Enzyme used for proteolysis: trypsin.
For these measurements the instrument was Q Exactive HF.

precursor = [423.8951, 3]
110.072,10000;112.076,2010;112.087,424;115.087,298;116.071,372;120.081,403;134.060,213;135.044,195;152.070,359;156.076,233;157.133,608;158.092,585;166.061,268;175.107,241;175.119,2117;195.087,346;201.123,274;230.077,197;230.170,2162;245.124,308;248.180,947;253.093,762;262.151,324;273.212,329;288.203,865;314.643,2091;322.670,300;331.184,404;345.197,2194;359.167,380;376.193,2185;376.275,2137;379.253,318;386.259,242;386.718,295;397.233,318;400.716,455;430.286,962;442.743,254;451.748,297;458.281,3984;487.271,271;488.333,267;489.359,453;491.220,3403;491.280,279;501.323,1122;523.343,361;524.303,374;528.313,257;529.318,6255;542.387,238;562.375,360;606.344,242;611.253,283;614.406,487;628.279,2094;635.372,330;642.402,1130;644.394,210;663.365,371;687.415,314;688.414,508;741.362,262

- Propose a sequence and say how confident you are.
  [+229.1629]-DLAIHDNSR
Conf.: 0.99
Other candidates: none found

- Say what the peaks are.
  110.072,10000 Imm-H;112.076,2010 ?;112.087,424 Imm-R-NH3;115.087,298 ?;116.071,372 ?;120.081,403 ?;134.060,213 ?;135.044,195 ?;152.070,359 ?;156.076,233 ?;157.133,608 ?;158.092,585 y_1-NH3+;166.061,268 ?;175.107,241 ?;175.119,2117 y_1+;195.087,346 ?;201.123,274 ?;230.077,197 int(DN);230.170,2162 whole tag;245.124,308 y_2-NH3+;248.180,947 ?;253.093,762 int(HD);262.151,324 y_2+;273.212,329 ?;288.203,865 ?;314.643,2091 y_5++;322.670,300 ?;331.184,404 ?;345.197,2194 b_1+;359.167,380 y_3-NH3+;376.193,2185 y_3+;376.275,2137 ?;379.253,318 ?;386.259,242 ?;386.718,295 ?;397.233,318 ?;400.716,455 ?;430.286,962 a_2+;442.743,254 ?;451.748,297 ?;458.281,3984 b_2+;487.271,271 ?;488.333,267 ?;489.359,453 ?;491.220,3403 y_4+;491.280,279 ?;501.323,1122 a_3+;523.343,361 ?;524.303,374 ?;528.313,257 ?;529.318,6255 b_3+;542.387,238 ?;562.375,360 ?;606.344,242 ?;611.253,283 y_5-NH3+;614.406,487 a_4+;628.279,2094 y_5+;635.372,330 ?;642.402,1130 b_4+;644.394,210 ?;663.365,371 ?;687.415,314 ?;688.414,508 ?;741.362,262 y_6+

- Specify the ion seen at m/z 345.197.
  m/z 345.197, ion b_1+, the first residue (D), charge 1+.

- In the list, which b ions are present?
  b1, b2, b3 and b4.